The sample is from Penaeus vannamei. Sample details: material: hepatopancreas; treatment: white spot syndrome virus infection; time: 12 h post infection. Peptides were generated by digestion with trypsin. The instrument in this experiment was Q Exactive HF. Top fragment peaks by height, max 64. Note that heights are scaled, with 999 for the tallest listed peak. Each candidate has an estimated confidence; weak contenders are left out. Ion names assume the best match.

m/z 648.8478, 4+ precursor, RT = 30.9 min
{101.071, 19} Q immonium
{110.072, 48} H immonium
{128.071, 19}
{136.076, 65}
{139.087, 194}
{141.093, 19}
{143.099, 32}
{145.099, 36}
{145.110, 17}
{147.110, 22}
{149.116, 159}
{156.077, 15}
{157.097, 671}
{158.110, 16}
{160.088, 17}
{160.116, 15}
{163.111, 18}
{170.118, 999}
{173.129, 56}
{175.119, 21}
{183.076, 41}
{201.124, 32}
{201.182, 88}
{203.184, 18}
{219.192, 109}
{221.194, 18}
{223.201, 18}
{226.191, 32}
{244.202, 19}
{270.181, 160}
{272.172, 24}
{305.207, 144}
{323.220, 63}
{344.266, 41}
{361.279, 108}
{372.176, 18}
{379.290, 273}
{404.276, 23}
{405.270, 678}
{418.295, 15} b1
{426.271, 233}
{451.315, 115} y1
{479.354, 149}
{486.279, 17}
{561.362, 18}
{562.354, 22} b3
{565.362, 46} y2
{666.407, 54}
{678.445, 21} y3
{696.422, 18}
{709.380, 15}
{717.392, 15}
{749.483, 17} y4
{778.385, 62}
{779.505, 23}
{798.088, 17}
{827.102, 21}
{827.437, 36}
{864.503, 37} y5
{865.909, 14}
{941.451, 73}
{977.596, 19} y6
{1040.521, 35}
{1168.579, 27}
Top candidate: [iTRAQ8plex]-LSGGQSEEEASVHLDAINK[iTRAQ8plex]
Conf.: high
Elemental formula: C96[13C]14H182N30[15N]2O39; Calculated mass: 2591.3652 Da; Error: -1.2 ppm; Explained intensity: 7%; Observed mass: 2591.362 Da; Cleavage: one end was not made by the enzyme